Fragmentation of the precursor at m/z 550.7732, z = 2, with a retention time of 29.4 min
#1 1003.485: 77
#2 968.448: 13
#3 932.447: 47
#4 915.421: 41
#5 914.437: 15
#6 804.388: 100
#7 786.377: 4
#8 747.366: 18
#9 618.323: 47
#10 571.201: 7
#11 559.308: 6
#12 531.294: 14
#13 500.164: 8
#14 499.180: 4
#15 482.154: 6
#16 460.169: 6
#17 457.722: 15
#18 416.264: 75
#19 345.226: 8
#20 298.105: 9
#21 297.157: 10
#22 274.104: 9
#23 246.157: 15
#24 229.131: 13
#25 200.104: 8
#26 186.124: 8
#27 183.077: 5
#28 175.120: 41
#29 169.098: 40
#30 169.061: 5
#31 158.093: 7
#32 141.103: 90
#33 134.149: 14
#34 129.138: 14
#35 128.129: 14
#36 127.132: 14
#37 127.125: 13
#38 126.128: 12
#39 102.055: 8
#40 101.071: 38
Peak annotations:
175.120	y1 +R
246.157	y2 +A
345.226	y3 +V
416.264	y4 +A
531.294	y5 +D
618.323	y6 +S
747.366	y7 +E
804.388	y8 +G
932.447	y9 +Q
1003.485	y10 +A
169.098	b2 +PA
297.157	b3 +Q
158.093	y1-NH3
229.131	y2-NH3
786.377	y8-H2O
914.437	y9-H2O
915.421	y9-NH3
457.722	y9-H2O++
141.103	a2
200.104	int(AQ)
274.104	int(GES)
101.071	imm Q
102.055	imm E
Top candidate: PAQGESDAVAR
Confidence in the match: 0.99
Modified residues: none
Elemental formula: C44H73N15O18
Calculated monoisotopic mass: 1099.5258 Da
Backbone bonds with an ion: 10 of 10
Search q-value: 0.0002
Protein: Microtubule-associated protein 6 (Map6, Q7TSJ2)
Protein's organism: Mus musculus

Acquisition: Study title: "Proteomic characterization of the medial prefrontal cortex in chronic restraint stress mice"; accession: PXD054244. Sample: Mus musculus. Sample conditions: material: medial prefrontal cortex. Digestion enzyme: trypsin. Run on Orbitrap Fusion Lumos.